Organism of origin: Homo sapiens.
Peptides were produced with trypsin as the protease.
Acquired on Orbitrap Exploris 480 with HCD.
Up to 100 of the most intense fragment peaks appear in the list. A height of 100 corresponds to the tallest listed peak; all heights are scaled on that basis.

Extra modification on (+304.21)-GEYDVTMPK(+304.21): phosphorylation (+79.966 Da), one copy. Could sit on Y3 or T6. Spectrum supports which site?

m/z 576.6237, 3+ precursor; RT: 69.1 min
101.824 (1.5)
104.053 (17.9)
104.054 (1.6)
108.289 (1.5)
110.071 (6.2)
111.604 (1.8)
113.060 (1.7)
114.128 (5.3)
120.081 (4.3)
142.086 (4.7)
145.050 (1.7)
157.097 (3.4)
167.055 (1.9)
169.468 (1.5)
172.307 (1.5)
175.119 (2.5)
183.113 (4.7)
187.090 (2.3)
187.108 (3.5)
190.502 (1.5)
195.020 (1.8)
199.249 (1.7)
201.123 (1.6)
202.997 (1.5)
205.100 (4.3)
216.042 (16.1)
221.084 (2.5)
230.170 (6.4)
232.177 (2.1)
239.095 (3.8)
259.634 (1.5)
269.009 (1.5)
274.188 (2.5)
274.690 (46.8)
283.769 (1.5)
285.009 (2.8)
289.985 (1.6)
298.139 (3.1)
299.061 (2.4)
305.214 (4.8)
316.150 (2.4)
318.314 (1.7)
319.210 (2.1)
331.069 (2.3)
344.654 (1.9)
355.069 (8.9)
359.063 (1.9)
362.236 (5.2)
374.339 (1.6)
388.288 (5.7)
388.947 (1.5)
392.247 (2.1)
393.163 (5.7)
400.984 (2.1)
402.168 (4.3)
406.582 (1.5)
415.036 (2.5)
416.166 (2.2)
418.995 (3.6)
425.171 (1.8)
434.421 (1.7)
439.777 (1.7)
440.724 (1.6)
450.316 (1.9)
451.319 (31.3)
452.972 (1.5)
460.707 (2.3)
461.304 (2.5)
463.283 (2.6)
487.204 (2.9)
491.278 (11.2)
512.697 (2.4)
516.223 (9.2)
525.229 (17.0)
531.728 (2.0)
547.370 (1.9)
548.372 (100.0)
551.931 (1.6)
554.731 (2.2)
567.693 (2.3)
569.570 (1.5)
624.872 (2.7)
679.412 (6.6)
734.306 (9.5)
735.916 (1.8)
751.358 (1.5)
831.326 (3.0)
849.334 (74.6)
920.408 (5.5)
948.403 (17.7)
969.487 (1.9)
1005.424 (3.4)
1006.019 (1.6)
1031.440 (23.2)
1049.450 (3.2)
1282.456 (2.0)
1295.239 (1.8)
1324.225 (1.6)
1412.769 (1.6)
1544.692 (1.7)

The modification is placed on Y3, which gives (+304.21)-GEY(+79.97)DVTMPK(+304.21). Y3, not T6, is consistent with b3 at 734.306, b4 at 849.334 and b5 at 948.403.

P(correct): 99%
Annotated peaks:
| m/z | ion |
|---|---|
| 451.319 | y1 +K(+304.21) |
| 548.372 | y2 +P |
| 274.690 | y2 2+ |
| 679.412 | y3 +M |
| 362.236 | b1 +(+304.21)-G |
| 491.278 | b2 +E |
| 734.306 | b3 +Y(+79.97) |
| 849.334 | b4 +D |
| 948.403 | b5 +V |
| 1049.450 | b6 +T |
| 831.326 | b4-H2O |
| 1031.440 | b6-H2O |
| 463.283 | a2 |
| 920.408 | a5 |
| 183.113 | internal VT-H2O |
| 201.123 | internal VT |
| 298.139 | internal DVT-H2O |
| 316.150 | internal DVT |
| 331.069 | internal Y(+79.97)D-CO |
| 359.063 | internal Y(+79.97)D |
| 104.053 | M immonium |
| 216.042 | Y(ph) immonium |
| 305.214 | intact tag |